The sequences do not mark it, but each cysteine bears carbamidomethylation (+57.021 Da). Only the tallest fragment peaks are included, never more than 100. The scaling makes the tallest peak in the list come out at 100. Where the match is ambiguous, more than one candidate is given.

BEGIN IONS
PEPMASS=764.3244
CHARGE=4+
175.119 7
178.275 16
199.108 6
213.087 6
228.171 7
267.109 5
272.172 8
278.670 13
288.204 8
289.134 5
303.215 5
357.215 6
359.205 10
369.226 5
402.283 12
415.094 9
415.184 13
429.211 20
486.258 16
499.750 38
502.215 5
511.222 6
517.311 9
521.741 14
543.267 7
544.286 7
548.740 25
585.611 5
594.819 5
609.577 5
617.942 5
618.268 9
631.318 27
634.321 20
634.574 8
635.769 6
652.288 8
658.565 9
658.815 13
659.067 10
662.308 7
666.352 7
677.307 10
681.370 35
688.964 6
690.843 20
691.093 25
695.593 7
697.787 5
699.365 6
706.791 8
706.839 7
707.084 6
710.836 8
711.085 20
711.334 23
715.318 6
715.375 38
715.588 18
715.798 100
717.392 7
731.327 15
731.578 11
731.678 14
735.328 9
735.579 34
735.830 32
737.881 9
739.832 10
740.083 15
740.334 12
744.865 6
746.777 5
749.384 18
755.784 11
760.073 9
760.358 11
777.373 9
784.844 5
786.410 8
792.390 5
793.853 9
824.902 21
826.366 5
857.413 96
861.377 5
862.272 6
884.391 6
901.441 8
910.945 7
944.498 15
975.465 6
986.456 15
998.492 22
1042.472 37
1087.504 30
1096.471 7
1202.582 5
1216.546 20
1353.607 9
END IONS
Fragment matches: y8 = 857.413, y10 = 1087.504, y6 = 631.318, y15²⁺ = 824.902, y11 = 1216.546, y8²⁺ = 429.211, y9 = 986.456, p-H3PO4⁴⁺ M+1 = 740.083, p-H3PO4⁴⁺ M+2 = 740.334, y7 = 760.358, p-H3PO4⁴⁺ = 739.832, y12²⁺ = 677.307, y12 = 1353.607, p-NH3⁴⁺ = 760.073, y2 = 272.172, y1 = 175.119, y17²⁺ = 910.945, y5 = 544.286, y18²⁺ = 975.465
Top hit: QDS[Phospho]NRS[Phospho]EKEATPVVHETEPESGSQPR (0.80); alternatively QDSNRS[Phospho]EKEAT[Phospho]PVVHETEPESGSQPR (0.10); alternatively QDS[Phospho]NRSEKEAT[Phospho]PVVHETEPESGSQPR (0.10)
Precursor neutral mass: 3053.268 Da

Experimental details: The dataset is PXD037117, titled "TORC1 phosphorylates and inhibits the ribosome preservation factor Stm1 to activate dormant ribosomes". Species listed for the study: Saccharomyces cerevisiae and Homo sapiens. The sample: extract: phosphopeptides (Fe(III)-IMAC enrichment). The instrument used was Orbitrap Fusion Lumos.